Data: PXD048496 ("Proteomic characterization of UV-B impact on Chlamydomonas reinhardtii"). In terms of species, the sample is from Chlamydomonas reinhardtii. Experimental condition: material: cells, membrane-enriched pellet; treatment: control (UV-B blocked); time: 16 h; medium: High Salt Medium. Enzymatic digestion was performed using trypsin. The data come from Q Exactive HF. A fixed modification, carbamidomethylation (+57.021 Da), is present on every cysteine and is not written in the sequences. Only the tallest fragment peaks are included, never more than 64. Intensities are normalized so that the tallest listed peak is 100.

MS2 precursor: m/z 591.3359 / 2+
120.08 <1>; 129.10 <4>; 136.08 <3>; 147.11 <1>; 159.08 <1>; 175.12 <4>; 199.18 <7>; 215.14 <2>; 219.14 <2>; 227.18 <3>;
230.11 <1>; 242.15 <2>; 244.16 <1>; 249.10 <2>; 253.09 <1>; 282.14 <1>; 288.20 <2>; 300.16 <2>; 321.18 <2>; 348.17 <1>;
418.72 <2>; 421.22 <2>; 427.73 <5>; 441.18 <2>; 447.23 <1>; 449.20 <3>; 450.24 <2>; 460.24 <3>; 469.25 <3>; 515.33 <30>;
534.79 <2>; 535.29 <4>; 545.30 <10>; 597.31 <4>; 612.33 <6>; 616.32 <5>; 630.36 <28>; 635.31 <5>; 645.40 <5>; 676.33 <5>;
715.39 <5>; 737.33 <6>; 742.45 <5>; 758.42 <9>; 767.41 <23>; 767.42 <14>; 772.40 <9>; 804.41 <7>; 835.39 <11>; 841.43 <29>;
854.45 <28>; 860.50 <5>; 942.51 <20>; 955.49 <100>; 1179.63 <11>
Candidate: LITSHDGGILR
Match confidence: 99%
Not ruled out: none close
Modifications: none | Molecular formula: C51H88N16O16 | Share of listed intensity explained: 51% | Cleavages seen: 8 of 10 | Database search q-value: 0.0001 | Source protein: Eukaryotic translation initiation factor 3 subunit I (CHLRE_03g194400v5, A8IWL4) | Observed mass: 1180.657 Da | Order not shown by the fragments: G7-I9
Interpreted peaks: y(1) = 175.12 | a(2) = 199.18 | int IT = 215.14 | b(2) = 227.18 | int HD = 253.09 | y(2) = 288.20 | y(8)-18^2 = 418.72 | y(8)^2 = 427.73 | y(9)-18^2 = 469.25 | y(5) = 515.33 | y(10)^2 = 534.79 | y(6) = 630.36 | y(7) = 767.42 | y(8) = 854.45 | y(9) = 955.49